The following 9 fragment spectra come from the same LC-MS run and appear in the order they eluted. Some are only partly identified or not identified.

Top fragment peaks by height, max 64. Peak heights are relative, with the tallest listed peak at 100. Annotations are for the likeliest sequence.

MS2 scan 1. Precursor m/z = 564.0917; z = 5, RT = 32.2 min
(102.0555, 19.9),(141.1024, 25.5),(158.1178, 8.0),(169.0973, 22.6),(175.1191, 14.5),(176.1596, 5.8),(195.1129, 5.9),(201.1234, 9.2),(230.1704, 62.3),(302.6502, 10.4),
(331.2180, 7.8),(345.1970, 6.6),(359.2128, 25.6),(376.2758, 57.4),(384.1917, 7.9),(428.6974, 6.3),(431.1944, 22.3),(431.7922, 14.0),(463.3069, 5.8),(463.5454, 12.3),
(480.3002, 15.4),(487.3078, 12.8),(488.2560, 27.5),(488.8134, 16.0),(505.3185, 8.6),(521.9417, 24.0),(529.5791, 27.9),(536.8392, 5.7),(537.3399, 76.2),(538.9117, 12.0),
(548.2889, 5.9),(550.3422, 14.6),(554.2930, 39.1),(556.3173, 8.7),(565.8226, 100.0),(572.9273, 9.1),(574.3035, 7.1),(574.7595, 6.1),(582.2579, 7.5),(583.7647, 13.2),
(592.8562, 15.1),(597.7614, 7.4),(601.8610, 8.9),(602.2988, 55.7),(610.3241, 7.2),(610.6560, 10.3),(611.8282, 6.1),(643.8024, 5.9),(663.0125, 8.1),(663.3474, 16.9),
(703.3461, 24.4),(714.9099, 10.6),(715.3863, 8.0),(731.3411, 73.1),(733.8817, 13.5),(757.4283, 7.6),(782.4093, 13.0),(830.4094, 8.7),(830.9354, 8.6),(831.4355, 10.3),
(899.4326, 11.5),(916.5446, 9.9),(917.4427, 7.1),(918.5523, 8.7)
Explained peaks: 376.2758 y1, 505.3185 y2, 431.7922 y3++, 488.8134 y4++, 537.3399 y5++, 601.8610 y6++, 733.8817 y8++, 782.4093 y9++, 521.9417 y9+++, 830.9354 y10++, 554.2930 y10+++, 610.3241 y12+++, 663.0125 y14+++, 359.2128 b1, 488.2560 b2, 602.2988 b3, 731.3411 b4, 830.4094 b5, 917.4427 b6, 487.3078 y2-H2O, 480.3002 y4-NH3++, 592.8562 y6-H2O++, 899.4326 b6-H2O, 331.2180 a1, 574.3035 a3, 703.3461 a4, 141.1024 internal AP-CO, 169.0973 internal AP, 195.1129 internal PP, 102.0555 immonium E, 230.1704 intact tag, 610.6560 y12+++ isotope, 663.3474 y14+++ isotope, 831.4355 y10++ isotope
Candidate sequences:
#1 [TMT6plex]-EENEVSAPAPPPEEPNK[TMT6plex]EK[TMT6plex] + a calcium ion in place of two protons (+37.947 Da) (site open) | 90%
Source protein: Myosin-binding protein C, slow-type (Mybpc1, Q6P6L5)

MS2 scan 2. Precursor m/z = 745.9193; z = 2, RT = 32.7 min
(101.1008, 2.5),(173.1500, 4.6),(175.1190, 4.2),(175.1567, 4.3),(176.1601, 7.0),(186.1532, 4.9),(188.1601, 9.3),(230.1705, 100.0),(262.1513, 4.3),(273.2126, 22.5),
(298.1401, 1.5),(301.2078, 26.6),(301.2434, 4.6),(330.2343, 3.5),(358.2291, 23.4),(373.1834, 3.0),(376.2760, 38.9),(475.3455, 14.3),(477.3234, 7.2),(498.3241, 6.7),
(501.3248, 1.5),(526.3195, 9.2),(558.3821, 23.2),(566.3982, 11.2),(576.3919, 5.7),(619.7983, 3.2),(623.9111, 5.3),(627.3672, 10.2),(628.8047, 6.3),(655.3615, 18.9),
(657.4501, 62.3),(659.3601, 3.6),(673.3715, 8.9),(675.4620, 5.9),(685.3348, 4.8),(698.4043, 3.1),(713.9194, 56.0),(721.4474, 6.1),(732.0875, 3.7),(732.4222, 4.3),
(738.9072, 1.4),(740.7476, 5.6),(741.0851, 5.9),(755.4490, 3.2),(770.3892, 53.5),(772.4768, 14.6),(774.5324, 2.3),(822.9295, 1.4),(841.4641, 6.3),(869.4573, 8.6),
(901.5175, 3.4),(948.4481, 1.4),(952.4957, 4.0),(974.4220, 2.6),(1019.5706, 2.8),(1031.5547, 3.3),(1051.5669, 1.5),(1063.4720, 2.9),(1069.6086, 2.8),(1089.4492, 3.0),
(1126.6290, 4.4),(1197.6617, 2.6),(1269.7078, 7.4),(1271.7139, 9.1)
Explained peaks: 376.2760 y1, 475.3455 y2, 721.4474 y4, 301.2078 b1, 358.2291 b2, 526.3195 b4, 655.3615 b5, 770.3892 b6, 869.4573 b7, 558.3821 y3-CH4SO, 657.4501 y4-CH4SO, 772.4768 y5-CH4SO, 901.5175 y6-CH4SO, 1069.6086 y8-CH4SO, 1126.6290 y9-CH4SO, 952.4957 b8-CH4SO, 1051.5669 b9-CH4SO, 273.2126 a1, 330.2343 a2, 498.3241 a4, 627.3672 a5, 841.4641 a7, 713.9194 precursor-CH4SO++, 298.1401 internal PAE, 230.1705 intact tag
Candidate sequences:
#1 [TMT6plex]-AGPAEN[Deamidated]VM[Oxidation]VK[TMT6plex] | 99%
Mods: a TMT 6/10/11-plex tag on the N-terminus, deamidation on N6, oxidation on M8 and a TMT 6/10/11-plex tag on K10; Share of listed intensity explained: 75%; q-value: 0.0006; Source protein: Myosin-binding protein C, fast-type (Mybpc2, Q5XKE0)

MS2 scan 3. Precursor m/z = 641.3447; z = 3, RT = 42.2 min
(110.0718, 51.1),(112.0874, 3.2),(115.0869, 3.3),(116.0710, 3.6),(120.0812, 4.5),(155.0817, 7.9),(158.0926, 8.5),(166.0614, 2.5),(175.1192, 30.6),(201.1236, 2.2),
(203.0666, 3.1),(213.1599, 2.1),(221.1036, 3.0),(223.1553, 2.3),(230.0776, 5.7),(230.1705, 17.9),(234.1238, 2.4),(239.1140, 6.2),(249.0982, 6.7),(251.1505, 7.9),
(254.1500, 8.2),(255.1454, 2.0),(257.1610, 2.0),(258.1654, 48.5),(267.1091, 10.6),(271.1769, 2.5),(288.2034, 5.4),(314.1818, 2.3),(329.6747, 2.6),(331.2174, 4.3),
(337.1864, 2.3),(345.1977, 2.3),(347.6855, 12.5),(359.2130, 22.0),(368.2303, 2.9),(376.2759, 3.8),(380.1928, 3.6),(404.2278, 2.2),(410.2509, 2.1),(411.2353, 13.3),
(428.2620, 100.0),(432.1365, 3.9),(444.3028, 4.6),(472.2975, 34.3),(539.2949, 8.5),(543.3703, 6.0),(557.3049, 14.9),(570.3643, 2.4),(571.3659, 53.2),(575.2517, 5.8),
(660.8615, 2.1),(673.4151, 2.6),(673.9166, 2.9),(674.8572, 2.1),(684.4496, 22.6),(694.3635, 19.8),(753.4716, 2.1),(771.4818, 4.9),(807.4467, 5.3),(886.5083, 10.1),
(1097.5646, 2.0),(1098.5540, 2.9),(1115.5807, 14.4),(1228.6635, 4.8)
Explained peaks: 175.1192 y1, 428.2620 y4, 557.3049 y5, 694.3635 y6, 347.6855 y6++, 807.4467 y7, 404.2278 y7++, 359.2130 b1, 472.2975 b2, 571.3659 b3, 684.4496 b4, 771.4818 b5, 886.5083 b6, 1115.5807 b8, 1228.6635 b9, 158.0926 y1-NH3, 257.1610 y2-NH3, 314.1818 y3-NH3, 410.2509 y4-H2O, 411.2353 y4-NH3, 539.2949 y5-H2O, 753.4716 b5-H2O, 1097.5646 b8-H2O, 1098.5540 b8-NH3, 674.8572 b10-NH3++, 331.2174 a1, 444.3028 a2, 543.3703 a3, 155.0817 internal PG, 201.1236 internal LS, 203.0666 internal SN[Deamidated], 213.1599 internal LV, 223.1553 internal LH-CO, 230.0776 internal N[Deamidated]N, 239.1140 internal HE-CO, 249.0982 internal HE-H2O, 251.1505 internal LH, 254.1500 internal PGV, 267.1091 internal HE, 380.1928 internal LHE, 432.1365 internal SN[Deamidated]ND, 110.0718 immonium H, 112.0874 immonium R-NH3, 230.1705 intact tag
Candidate sequences:
#1 [TMT6plex]-ELVLSN[Deamidated]NDLHEPGVR | 95%
Mods: a TMT 6/10/11-plex tag on the N-terminus and deamidation on N6; Share of listed intensity explained: 84%; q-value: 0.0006; Source protein: Ribonuclease inhibitor (Rnh1, Q91VI7)

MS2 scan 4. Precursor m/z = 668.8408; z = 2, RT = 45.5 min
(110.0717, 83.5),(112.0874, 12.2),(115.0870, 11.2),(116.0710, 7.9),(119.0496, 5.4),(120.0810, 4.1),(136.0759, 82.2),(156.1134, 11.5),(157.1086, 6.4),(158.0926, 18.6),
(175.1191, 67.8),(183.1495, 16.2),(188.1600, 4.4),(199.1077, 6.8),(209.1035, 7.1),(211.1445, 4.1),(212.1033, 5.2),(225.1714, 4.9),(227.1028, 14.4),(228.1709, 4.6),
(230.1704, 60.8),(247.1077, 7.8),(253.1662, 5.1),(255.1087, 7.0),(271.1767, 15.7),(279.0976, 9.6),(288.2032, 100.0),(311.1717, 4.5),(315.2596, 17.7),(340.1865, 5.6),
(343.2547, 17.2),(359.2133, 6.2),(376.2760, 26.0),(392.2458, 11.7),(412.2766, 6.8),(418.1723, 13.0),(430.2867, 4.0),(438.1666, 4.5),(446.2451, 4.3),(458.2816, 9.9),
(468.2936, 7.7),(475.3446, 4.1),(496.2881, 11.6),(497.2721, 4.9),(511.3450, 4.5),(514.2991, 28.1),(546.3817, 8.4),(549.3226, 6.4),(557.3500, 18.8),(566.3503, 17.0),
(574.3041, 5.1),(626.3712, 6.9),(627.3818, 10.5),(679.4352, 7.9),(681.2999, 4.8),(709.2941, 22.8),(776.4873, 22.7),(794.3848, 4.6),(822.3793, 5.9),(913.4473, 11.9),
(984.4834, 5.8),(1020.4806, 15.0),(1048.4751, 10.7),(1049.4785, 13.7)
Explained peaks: 175.1191 y1, 288.2032 y2, 514.2991 y4, 627.3818 y5, 709.2941 b4, 822.3793 b5, 1048.4751 b7, 157.1086 y1-H2O, 158.0926 y1-NH3, 271.1767 y2-NH3, 496.2881 y4-H2O, 497.2721 y4-NH3, 340.1865 internal LEP, 112.0874 immonium R-NH3, 230.1704 intact tag, 1049.4785 b7 isotope
Candidate sequences:
#1 [TMT6plex]-DM[Oxidation]GC[Carbamidomethyl]LEPLR picked at isotope +1 | 65%
#2 [TMT6plex]-DM[Oxidation]GC[Carbamidomethyl]LPELR picked at isotope +1 | 25%

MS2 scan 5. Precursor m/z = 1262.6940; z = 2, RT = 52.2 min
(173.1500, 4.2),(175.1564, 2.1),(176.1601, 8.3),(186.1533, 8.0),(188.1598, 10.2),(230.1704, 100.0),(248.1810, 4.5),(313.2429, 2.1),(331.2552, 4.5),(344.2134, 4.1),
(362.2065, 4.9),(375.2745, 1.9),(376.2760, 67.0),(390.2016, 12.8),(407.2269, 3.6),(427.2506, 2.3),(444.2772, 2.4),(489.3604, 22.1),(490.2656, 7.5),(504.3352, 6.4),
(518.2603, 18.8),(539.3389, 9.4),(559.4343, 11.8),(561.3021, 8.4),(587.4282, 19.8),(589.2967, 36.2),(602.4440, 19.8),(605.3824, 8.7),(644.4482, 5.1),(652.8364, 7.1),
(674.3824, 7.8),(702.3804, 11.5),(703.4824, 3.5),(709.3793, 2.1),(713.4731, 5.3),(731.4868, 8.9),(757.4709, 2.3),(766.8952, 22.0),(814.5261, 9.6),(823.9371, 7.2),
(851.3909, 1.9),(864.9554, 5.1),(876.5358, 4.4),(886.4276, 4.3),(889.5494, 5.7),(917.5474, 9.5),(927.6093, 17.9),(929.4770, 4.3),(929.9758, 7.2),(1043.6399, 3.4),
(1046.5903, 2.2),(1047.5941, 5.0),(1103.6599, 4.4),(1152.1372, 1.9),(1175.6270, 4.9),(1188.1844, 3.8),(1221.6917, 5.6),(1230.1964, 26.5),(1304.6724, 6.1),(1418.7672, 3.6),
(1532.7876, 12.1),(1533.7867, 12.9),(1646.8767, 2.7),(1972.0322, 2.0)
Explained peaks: 376.2760 y1, 489.3604 y2, 602.4440 y3, 587.4282 b1, 644.4482 b2, 731.4868 b3, 917.5474 b5, 1046.5903 b6, 1175.6270 b7, 1304.6724 b8, 652.8364 b8++, 709.3793 b9++, 1532.7876 b10, 766.8952 b10++, 814.5261 y5-CH4SO, 927.6093 y6-CH4SO, 713.4731 b3-H2O, 559.4343 a1, 703.4824 a3, 889.5494 a5, 1230.1964 precursor-CH4SO++, 230.1704 intact tag, 1047.5941 b6 isotope, 1533.7867 b10 isotope
Candidate sequences:
#1 [TMT6plex]-K[TMT6plex]GSGEEEEIDIM[Oxidation]ELLK[TMT6plex] picked at isotope +1 | 99%
Mods: a TMT 6/10/11-plex tag on the N-terminus, a TMT 6/10/11-plex tag on K1, oxidation on M12 and a TMT 6/10/11-plex tag on K16; Share of listed intensity explained: 62%; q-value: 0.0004; Source protein: Titin (Ttn, A2ASS6)

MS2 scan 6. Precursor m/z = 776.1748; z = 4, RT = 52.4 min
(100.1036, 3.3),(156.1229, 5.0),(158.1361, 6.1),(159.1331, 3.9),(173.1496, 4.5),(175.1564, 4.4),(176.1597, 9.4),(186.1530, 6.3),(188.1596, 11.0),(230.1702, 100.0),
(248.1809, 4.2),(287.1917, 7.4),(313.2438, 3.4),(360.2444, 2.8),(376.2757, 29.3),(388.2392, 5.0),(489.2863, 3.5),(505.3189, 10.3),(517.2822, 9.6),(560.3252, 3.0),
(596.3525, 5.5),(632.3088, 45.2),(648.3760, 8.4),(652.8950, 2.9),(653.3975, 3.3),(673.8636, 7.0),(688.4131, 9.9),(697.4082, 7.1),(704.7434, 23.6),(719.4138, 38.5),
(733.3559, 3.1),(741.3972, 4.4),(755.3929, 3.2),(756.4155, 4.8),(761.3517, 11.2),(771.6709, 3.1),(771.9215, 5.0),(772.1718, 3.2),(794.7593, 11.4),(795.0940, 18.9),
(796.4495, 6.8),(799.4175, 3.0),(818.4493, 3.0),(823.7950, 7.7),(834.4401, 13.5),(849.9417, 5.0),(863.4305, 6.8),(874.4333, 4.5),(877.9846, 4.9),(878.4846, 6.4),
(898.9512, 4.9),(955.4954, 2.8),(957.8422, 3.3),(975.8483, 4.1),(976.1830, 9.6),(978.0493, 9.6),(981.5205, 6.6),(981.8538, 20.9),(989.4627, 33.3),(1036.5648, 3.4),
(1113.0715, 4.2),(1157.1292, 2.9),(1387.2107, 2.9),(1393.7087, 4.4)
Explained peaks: none made
Candidate sequences: unassigned

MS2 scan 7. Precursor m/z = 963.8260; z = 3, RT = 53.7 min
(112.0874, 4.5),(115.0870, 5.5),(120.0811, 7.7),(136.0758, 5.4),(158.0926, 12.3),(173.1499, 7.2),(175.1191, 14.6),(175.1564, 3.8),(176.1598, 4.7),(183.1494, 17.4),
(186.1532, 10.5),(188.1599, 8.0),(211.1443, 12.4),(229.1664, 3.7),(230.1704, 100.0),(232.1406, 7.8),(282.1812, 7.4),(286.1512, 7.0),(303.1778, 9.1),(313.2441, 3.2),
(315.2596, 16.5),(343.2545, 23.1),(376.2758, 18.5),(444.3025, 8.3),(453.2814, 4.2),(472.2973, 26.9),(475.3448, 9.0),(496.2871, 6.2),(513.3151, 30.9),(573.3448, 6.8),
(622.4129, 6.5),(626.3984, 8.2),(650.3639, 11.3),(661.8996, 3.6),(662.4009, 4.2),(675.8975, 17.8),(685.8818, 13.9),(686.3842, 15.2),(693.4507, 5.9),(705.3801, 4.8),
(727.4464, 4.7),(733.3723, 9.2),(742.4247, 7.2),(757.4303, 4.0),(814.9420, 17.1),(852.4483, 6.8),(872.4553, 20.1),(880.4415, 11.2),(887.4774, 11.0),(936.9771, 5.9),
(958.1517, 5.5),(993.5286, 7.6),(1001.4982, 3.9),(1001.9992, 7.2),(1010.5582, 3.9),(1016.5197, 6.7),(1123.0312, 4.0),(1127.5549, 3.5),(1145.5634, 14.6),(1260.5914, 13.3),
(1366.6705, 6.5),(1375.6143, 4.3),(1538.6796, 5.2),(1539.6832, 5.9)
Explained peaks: 175.1191 y1, 232.1406 y2, 303.1778 y3, 513.3151 y5, 626.3984 y6, 727.4464 y7, 887.4774 y8, 1016.5197 y9, 1145.5634 y10, 1260.5914 y11, 1375.6143 y12, 1538.6796 y13, 343.2545 b1, 472.2973 b2, 573.3448 b3, 733.3723 b4, 880.4415 b5, 993.5286 b6, 675.8975 b7++, 757.4303 b8++, 814.9420 b9++, 872.4553 b10++, 936.9771 b11++, 1001.4982 b12++, 158.0926 y1-NH3, 286.1512 y3-NH3, 496.2871 y5-NH3, 1127.5549 y10-H2O, 1123.0312 b14-H2O++, 315.2596 a1, 444.3025 a2, 705.3801 a4, 852.4483 a5, 183.1494 internal LP-CO, 211.1443 internal LP, 282.1812 internal PIA, 112.0874 immonium R-NH3, 120.0811 immonium F, 136.0758 immonium Y, 230.1704 intact tag, 1001.9992 b12++ isotope, 1539.6832 y13 isotope
Candidate sequences:
#1 [TMT6plex]-LETC[Carbamidomethyl]FLK[TMT6plex]YDDEEC[Carbamidomethyl]TLPIAGR picked at isotope +1 | 99%
Mods: a TMT 6/10/11-plex tag on the N-terminus, carbamidomethylation on C4, a TMT 6/10/11-plex tag on K7 and carbamidomethylation on C13; Share of listed intensity explained: 76%; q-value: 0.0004; Source protein: Fibrillin-1 (Fbn1, Q61554)

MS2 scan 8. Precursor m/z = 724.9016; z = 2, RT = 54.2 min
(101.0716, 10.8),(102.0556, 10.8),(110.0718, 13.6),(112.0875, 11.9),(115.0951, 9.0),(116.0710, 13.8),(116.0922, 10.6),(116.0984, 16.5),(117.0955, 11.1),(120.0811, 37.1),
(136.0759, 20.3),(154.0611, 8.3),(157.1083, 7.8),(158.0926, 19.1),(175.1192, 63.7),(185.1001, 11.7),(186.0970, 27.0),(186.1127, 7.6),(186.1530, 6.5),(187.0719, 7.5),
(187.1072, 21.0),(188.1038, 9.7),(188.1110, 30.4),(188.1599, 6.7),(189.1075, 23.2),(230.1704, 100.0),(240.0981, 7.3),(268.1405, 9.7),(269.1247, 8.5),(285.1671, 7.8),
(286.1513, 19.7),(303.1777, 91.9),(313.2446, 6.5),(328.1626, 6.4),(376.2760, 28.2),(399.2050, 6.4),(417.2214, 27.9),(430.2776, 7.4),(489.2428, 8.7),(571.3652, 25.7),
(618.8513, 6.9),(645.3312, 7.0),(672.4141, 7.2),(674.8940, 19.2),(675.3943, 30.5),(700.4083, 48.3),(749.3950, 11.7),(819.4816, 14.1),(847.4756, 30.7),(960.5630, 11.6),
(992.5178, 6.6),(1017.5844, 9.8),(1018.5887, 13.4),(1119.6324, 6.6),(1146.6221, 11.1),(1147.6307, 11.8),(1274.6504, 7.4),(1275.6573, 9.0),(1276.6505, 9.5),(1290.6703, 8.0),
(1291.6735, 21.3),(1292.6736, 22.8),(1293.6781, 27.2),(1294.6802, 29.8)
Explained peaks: 175.1192 y1, 303.1777 y2, 489.2428 y4, 749.3950 y6, 571.3652 b2, 700.4083 b3, 847.4756 b4, 960.5630 b5, 1017.5844 b6, 1146.6221 b7, 157.1083 y1-H2O, 158.0926 y1-NH3, 285.1671 y2-H2O, 286.1513 y2-NH3, 672.4141 a3, 819.4816 a4, 101.0716 immonium Q, 102.0556 immonium E, 112.0875 immonium R-NH3, 120.0811 immonium F, 230.1704 intact tag, 1147.6307 b7 isotope
Candidate sequences:
#1 [TMT6plex]-LK[Succinyl]EFLGEQR | 90%
Mods: a TMT 6/10/11-plex tag on the N-terminus and succinylation on K2; Share of listed intensity explained: 49%; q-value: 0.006; Source protein: Striated muscle-specific serine/threonine-protein kinase (Speg, Q62407)

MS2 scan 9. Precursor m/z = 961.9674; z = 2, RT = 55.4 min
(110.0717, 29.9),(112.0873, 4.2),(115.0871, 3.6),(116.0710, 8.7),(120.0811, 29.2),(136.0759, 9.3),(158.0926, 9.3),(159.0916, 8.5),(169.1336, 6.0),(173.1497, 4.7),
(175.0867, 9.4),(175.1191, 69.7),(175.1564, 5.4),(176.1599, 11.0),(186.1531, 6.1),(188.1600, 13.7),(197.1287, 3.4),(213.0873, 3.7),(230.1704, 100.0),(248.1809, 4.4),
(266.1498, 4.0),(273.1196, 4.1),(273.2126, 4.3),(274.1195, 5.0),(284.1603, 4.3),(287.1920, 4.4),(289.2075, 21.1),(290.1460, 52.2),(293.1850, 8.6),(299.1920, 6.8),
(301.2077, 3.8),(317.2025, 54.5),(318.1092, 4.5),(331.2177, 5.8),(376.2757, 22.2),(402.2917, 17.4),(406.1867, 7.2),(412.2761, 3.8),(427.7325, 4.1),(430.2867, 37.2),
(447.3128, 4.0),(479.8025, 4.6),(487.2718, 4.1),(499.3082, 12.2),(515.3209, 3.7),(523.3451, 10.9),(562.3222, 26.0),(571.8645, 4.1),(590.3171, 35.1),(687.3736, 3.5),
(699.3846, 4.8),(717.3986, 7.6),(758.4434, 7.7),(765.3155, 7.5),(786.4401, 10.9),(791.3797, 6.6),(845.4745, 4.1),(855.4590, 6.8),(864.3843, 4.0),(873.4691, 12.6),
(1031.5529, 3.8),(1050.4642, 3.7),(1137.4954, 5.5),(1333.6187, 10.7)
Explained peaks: 175.1191 y1, 290.1460 y2, 765.3155 y6, 864.3843 y7, 1050.4642 y8, 1137.4954 y9, 1333.6187 y11, 317.2025 b1, 430.2867 b2, 590.3171 b3, 687.3736 b4, 786.4401 b5, 873.4691 b6, 158.0926 y1-NH3, 273.1196 y2-NH3, 412.2761 b2-H2O, 855.4590 b6-H2O, 289.2075 a1, 402.2917 a2, 562.3222 a3, 758.4434 a5, 845.4745 a6, 169.1336 internal PV-CO, 197.1287 internal PV, 266.1498 internal PVS-H2O, 274.1195 internal LC[Carbamidomethyl], 284.1603 internal PVS, 318.1092 internal W[Oxidation]D, 112.0873 immonium R-NH3, 159.0916 immonium W, 230.1704 intact tag
Candidate sequences:
#1 [TMT6plex]-SLC[Carbamidomethyl]PVSWVSAW[Oxidation]DDR | 70%

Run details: Derived from Mus musculus. Sample details: strain: C57BL/6 background; material: tibialis anterior muscle; health: mixed: healthy and Duchenne muscular dystrophy models; time: 16 weeks of age; multiplexed genotypes: wild type, mdx, mdx52 (3 mice each); fraction: IEF fraction 32. Digestion enzyme: trypsin. Precursors were fragmented using HCD; instrument: Q Exactive.